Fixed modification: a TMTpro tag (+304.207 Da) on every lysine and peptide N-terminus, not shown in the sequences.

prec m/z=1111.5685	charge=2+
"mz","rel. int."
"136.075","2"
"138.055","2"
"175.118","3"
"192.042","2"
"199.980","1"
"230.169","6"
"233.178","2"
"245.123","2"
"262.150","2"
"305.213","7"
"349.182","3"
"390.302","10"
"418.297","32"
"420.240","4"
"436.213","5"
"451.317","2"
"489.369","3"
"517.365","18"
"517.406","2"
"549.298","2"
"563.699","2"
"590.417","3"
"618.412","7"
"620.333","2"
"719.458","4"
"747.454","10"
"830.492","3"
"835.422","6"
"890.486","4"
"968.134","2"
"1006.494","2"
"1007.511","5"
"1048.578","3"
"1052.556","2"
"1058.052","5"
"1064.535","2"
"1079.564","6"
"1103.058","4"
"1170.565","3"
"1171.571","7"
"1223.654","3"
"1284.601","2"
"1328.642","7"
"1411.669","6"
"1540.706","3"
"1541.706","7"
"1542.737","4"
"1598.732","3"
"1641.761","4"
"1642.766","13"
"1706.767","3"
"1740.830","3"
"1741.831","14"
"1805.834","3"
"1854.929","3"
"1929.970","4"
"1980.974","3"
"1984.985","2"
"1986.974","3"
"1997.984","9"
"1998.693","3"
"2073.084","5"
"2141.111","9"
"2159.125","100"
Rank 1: LVTEM[Oxidation]GTYATQSALSSSR
Confidence in the match: very strong
Modifications: oxidation on M5
Elemental formula: C87[13C]7H157N23[15N]2O34S
Error: +0.2 ppm
Matched intensity: 40%
Bonds covered: 14 of 17
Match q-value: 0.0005
Measured neutral mass: 2221.122 Da
Order not fixed by the main ion series: G6-T7, A9-T10, Q11-S12
Assigned peaks:
m/z 175.118: y1 +R
m/z 262.150: y2 +S
m/z 349.182: y3 +S
m/z 436.213: y4 +S
m/z 549.298: y5 +L
m/z 620.333: y6 +A
m/z 835.422: y8 +QS
m/z 1007.511: y10 +AT
m/z 1170.565: y11 +Y
m/z 1328.642: y13 +GT
m/z 418.297: b1 +L
m/z 517.365: b2 +V
m/z 618.412: b3 +T
m/z 747.454: b4 +E
m/z 1052.556: b7 +M[Oxidation]GT
m/z 245.123: y2-17
m/z 1411.669: y14-64
m/z 1641.761: y16-64
m/z 1740.830: y17-64
m/z 830.492: b5-64
m/z 390.302: a1
m/z 489.369: a2
m/z 590.417: a3
m/z 719.458: a4
m/z 1079.564: precursor-64(2+)
m/z 1103.058: precursor-17(2+)
m/z 136.075: imm Y
m/z 305.213: cleaved tag

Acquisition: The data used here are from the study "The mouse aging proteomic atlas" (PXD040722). Biological source: Mus musculus. Experimental condition: strain: C57BL/6J; genotype: wild type; mixed in run: ages 6, 15, 24 and 30 months. The protease here was trypsin. These spectra were measured on Orbitrap Fusion Lumos.